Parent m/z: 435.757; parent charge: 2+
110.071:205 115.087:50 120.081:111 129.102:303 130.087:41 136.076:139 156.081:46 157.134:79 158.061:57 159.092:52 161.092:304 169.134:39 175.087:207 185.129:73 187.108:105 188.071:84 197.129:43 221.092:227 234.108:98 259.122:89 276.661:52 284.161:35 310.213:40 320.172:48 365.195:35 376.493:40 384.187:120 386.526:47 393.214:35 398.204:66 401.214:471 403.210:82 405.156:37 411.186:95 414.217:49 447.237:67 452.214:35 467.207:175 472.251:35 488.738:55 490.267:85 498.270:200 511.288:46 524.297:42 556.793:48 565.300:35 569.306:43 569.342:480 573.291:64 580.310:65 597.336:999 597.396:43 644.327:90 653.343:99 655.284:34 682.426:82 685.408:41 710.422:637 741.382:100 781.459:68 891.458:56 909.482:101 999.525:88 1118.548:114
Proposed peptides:
  KASNPVIAA | 0.99
Modified residues: none; Calculated monoisotopic mass: 869.4971 Da; Taxon: Homo sapiens; Observed mass: 869.499 Da
What each peak is:
- y2, 161.092
- b4, 401.214
- b5, 498.270
- b6, 597.336
- b7, 710.422
- b8, 781.459
- b4-NH3, 384.187
- b6-NH3, 580.310
- a6, 569.342
- a7, 682.426
- internal-PVI, 310.213
- internal-SNPV, 398.204

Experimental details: The biological source of the sample is Homo sapiens. The sample: material: primary tumor tissue (colon); clinical group: colorectal adenocarcinoma; extract: HLA class I peptides (W6/32 immunoprecipitation). Data were acquired on peptides that had not been treated with a protease. The instrument used was Orbitrap Ascend.